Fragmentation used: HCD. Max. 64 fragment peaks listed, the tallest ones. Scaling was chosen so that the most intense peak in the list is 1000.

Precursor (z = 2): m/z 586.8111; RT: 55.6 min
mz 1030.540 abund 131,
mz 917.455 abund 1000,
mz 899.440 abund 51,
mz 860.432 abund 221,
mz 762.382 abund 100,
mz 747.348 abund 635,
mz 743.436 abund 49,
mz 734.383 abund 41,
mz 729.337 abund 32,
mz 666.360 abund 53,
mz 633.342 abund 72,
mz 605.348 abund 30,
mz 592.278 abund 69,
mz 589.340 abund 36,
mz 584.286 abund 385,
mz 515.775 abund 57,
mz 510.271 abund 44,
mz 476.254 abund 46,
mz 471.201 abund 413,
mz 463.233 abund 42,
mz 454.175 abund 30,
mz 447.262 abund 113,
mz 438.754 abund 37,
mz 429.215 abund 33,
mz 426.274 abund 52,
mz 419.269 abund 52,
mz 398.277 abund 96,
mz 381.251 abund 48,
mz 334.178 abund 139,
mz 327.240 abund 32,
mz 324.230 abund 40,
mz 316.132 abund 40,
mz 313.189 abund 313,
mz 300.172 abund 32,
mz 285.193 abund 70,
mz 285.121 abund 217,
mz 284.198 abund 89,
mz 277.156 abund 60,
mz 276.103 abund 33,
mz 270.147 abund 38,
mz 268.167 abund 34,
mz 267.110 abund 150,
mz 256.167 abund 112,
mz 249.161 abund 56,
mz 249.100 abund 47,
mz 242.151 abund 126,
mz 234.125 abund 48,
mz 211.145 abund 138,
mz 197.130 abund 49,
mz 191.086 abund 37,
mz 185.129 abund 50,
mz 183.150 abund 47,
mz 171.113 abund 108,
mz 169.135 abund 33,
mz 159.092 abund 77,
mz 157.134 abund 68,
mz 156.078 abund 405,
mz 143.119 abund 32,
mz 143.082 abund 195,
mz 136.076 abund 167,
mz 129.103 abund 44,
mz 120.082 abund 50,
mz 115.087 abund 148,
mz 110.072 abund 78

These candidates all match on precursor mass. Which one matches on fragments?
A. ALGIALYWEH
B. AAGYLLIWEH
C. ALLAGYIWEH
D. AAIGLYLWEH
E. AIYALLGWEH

Choice D (AAIGLYLWEH). Totals of matched b and y ions: 7 for A, 9 for B, 8 for C, 14 for D and 4 for E.

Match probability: 99%
Annotation: 110.072 [immonium H] | 115.087 [a2] | 136.076 [immonium Y] | 143.082 [b2] | 143.119 [int. IG-CO] | 156.078 [y1] | 157.134 [int. AI-CO] | 159.092 [immonium W] | 171.113 [int. IG] | 185.129 [int. AI] | 242.151 [int. AIG] | 249.161 [int. LY-CO] | 256.167 [b3] | 267.110 [y2-H2O] | 277.156 [int. LY] | 284.198 [int. IGL] | 285.121 [y2] | 285.193 [a4] | 300.172 [int. LW] | 313.189 [b4] | 316.132 [int. WE] | 334.178 [int. GLY] | 398.277 [a5] | 426.274 [b5] | 429.215 [int. LWE] | 447.262 [int. IGLY] | 463.233 [int. YLW] | 471.201 [y3] | 515.775 [y8++] | 584.286 [y4] | 589.340 [b6] | 592.278 [int. YLWE] | 729.337 [y5-H2O] | 747.348 [y5] | 860.432 [y6] | 899.440 [y7-H2O] | 917.455 [y7] | 1030.540 [y8]